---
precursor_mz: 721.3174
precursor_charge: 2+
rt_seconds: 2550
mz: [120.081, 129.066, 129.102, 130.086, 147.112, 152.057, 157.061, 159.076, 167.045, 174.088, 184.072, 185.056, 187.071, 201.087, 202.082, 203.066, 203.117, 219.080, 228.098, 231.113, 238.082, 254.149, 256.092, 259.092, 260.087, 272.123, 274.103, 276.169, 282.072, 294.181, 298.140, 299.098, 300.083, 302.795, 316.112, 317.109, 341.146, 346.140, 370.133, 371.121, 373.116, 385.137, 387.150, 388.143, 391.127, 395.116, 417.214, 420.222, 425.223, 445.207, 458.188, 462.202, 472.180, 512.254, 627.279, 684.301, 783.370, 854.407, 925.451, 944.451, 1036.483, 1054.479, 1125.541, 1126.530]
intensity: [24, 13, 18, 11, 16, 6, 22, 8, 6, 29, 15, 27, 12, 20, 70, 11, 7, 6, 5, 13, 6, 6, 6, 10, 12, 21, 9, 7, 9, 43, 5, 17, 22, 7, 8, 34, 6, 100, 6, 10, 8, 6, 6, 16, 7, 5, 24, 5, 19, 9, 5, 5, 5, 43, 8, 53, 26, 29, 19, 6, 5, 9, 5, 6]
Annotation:
y1: 147.112
y2: 294.181
y3: 425.223
y4: 512.254
y5: 627.279
y6: 684.301
y7: 783.370
y8: 854.407
y9: 925.451
y10: 1054.479
b2: 202.082
b3: 317.109
b4: 388.143
y1-H2O: 129.102
y1-NH3: 130.086
y2-H2O: 276.169
y10-H2O: 1036.483
b2-H2O: 184.072
b2-NH3: 185.056
b3-H2O: 299.098
b3-NH3: 300.083
b4-H2O: 370.133
b4-NH3: 371.121
a2: 174.088
internal DA-CO: 159.076
internal DA: 187.071
internal AE: 201.087
internal SD: 203.066
internal SM: 219.080
internal SDA-H2O: 256.092
internal GDS: 260.087
internal AEA: 272.123
internal SDA: 274.103
internal DAE: 316.112
internal DAEA: 387.150
internal GDSM: 391.127
Imm-F: 120.081
ID: NSDAEAAVGDSMFK [99%]
Mods: none | Calculated mass: 1440.6191 Da | Precursor mass error: +0.8 ppm | Cleavages seen: 12 of 13 | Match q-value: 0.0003 | Precursor neutral mass: 1440.620 Da | Residues the ladder does not order: N1-S2

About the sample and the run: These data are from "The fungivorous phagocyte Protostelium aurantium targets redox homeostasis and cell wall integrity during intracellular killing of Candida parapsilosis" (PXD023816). The study's record names Lodderomyces parapsilosis and Planoprotostelium fungivorum. Sample conditions: material: amoeba trophozoite cytoplasmic granules; medium: 2 mM phosphate buffer with Candida parapsilosis as food; extract: 2% acetic acid extract of membrane pellet, 10 kDa concentrated. The digest was prepared with trypsin. Recorded on Q Exactive HF.